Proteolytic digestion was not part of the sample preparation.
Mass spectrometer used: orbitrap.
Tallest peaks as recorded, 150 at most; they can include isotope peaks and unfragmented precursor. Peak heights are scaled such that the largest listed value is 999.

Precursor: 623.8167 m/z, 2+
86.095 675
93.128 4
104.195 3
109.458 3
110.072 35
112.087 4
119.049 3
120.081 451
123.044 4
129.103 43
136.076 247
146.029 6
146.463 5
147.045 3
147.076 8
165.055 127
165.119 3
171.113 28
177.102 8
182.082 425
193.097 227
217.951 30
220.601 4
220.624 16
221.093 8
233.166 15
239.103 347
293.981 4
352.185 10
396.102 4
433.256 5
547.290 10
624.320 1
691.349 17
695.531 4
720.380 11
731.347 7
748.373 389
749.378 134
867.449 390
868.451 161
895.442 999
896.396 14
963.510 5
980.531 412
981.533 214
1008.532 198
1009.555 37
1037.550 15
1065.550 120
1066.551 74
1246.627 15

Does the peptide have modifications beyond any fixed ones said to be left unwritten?
No, none.

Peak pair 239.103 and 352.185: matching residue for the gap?
They sit 113.082 apart, and that matches leucine or isoleucine (L/I) (residue mass 113.084).

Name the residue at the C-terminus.
Tyrosine, Y.

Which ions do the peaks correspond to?
182.082 is y(1) +Y | 239.103 is y(2) +G | 352.185 is y(3) +I | 433.256 is b(3) +RYL | 691.349 is b(6) +NSG | 748.373 is b(7) +G | 895.442 is b(8) +F | 1008.532 is b(9) +I | 1065.550 is b(10) +G | 221.093 is y(2)-H2O | 731.347 is b(7)-NH3 | 720.380 is a(7) | 867.449 is a(8) | 980.531 is a(9) | 1037.550 is a(10) | 1246.627 is parent | 171.113 is internal-IG | 86.095 is immonium L/I | 112.087 is immonium R-NH3 | 120.081 is immonium F | 136.076 is immonium Y | 749.378 is b(7) 13C | 868.451 is a(8) 13C | 981.533 is a(9) 13C | 1066.551 is b(10) 13C

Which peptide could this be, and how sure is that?
1) RYLNSGGFIGY [very strong]

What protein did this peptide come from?
Procollagen-lysine,2-oxoglutarate 5-dioxygenase 2 (PLOD2, O00469), residues 162 to 172.